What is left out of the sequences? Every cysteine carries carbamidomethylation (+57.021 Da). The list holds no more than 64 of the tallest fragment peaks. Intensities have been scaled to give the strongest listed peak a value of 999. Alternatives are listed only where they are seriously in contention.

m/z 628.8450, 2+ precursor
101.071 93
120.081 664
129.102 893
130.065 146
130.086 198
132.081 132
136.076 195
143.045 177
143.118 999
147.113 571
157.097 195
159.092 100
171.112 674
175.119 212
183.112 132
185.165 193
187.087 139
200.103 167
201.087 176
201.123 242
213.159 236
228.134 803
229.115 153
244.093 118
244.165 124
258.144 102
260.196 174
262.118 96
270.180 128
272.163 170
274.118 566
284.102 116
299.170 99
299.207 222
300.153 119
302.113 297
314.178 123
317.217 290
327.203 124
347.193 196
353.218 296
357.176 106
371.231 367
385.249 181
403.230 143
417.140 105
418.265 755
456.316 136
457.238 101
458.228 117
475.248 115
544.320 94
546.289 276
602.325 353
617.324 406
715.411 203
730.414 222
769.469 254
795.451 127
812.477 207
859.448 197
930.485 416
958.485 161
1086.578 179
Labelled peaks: [(147.11, "y1+"), (347.19, "y3+"), (475.25, "y4+"), (546.29, "y5+"), (617.32, "y6+"), (730.41, "y7+"), (859.45, "y8+"), (930.49, "y9+"), (1086.58, "y11+"), (171.11, "b2+"), (228.13, "b3+"), (327.20, "b4+"), (129.10, "y1-H2O+"), (130.09, "y1-NH3+"), (258.14, "y2-H2O+"), (457.24, "y4-H2O+"), (458.23, "y4-NH3+"), (143.12, "a2+"), (299.21, "a4+"), (300.15, "int. VAE"), (357.18, "int. GVAE"), (101.07, "immonium Q")]
What it could be:
- AVGVAEIAAQAEK: 99%
Mods: none
Theoretical neutral mass: 1255.6772 Da
Error: -1.4 ppm
Intensity explained: 44%
Backbone bonds with an ion: 10 of 12
From protein: Succinate--CoA ligase [ADP-forming] subunit beta, mitochondrial (PHATRDRAFT_26921, B7FXA2)
Stretches of unproven order: A1-V2, A11-E12

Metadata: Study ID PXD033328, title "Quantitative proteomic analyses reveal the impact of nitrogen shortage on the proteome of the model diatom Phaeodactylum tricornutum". Sample origin: Phaeodactylum tricornutum. 20 µg protein stacked in NuPAGE gel, in-gel trypsin digestion, tip-based strong cation exchange into 4 fractions, C18 desalting; nanoLC (Reprosil C18, 140 min gradient) on Q Exactive HF, data-dependent MS/MS. Experimental condition: strain: Pt1 CCMP2561; material: cells; time: 7 days. Protease for the digest: trypsin. MS/MS on Q Exactive HF, fragmentation by HCD.